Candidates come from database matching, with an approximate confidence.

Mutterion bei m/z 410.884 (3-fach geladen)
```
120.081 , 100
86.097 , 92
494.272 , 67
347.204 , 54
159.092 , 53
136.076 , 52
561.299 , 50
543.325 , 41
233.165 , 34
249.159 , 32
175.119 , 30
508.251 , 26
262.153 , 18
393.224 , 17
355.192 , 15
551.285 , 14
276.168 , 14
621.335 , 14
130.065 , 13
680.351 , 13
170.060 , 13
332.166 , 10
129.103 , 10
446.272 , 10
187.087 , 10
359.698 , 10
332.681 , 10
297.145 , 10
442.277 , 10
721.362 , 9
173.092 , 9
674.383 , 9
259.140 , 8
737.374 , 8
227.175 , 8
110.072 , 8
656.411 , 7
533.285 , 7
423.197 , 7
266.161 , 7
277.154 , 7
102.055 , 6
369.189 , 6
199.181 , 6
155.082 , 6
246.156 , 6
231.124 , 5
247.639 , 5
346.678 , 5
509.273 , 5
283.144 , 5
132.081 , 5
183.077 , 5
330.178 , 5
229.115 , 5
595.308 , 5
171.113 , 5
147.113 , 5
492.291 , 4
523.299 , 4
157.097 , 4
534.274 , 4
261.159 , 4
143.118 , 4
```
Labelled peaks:
102.055: immonium E
110.072: immonium H
120.081: immonium F
159.092: immonium W
175.119: y1
247.639: y4++
259.140: y2-NH3
266.161: b2
276.168: y2
330.178: y3-NH3
332.166: y5-NH3++
347.204: y3
369.189: b6++
423.197: int. HEGV
494.272: y4
533.285: b5-H2O
680.351: y5
737.374: b6
Top candidate: KHEGVWFATR, almost certain
Backbone bonds with an ion: 6 of 9 | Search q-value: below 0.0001 | Protein match: Chitooligosaccharide deacetylase (Pden_3795, A1B8L7) | Residues: 276-285 | Protein's organism: Paracoccus denitrificans | Observed mass: 1229.630 Da | Order not fixed by the main ion series: K1-H2, E3-V5

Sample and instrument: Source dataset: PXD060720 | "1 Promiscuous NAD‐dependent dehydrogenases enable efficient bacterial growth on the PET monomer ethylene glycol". The sample under study is from Paracoccus denitrificans SD1. The study asks which enzymes let Paracoccus denitrificans grow on the PET monomer ethylene glycol. Label-free whole-cell proteomics compared cells grown on ethylene glycol with cells grown on glyoxylate, and also profiled laboratory-evolved strains grown on ethylene glycol. Recorded for this sample: material: cells. Proteolysis was carried out with trypsin. Fragment spectra were generated by HCD and measured on Orbitrap Exploris 480.